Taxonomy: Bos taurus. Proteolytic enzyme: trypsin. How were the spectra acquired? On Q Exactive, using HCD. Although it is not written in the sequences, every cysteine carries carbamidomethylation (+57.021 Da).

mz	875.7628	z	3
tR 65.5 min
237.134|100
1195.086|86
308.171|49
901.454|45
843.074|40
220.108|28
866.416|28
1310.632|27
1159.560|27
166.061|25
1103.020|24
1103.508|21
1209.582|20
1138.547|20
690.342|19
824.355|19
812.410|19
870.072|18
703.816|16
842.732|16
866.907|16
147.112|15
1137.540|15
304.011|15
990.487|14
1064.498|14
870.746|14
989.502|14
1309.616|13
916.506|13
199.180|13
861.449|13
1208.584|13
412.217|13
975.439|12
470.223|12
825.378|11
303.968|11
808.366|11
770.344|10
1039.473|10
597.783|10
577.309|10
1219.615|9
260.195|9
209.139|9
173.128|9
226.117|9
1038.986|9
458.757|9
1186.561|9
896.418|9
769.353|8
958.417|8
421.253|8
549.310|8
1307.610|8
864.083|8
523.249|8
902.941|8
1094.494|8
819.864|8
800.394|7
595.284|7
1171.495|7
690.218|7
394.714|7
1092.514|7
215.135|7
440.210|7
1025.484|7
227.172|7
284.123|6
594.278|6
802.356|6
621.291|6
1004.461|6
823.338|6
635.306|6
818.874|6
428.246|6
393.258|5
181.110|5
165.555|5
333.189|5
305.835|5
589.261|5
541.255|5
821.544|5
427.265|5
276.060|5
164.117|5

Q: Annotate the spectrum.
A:
- y1, 147.112
- y2, 260.195
- y5, 577.309
- y8, 861.449
- y9, 989.502
- y11, 1219.615
- y16++, 901.454
- y18++, 1038.986
- y19++, 1103.020
- y20++, 1159.560
- y21++, 1195.086
- y22+++, 842.732
- b2, 237.134
- b3, 308.171
- b4, 421.253
- b5, 549.310
- b7, 824.355
- b10++, 597.783
- b12++, 703.816
- b13++, 769.353
- b14++, 818.874
- b17++, 975.439
- y19-NH3++, 1094.494
- y21-NH3++, 1186.561
- b10-NH3++, 589.261
- a2, 209.139
- a4, 393.258
- parent-NH3+++, 870.072
- y22+++ 13C, 843.074

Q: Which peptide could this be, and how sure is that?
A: VHAIQCDVRDPDMVQNAVSETIK [99%]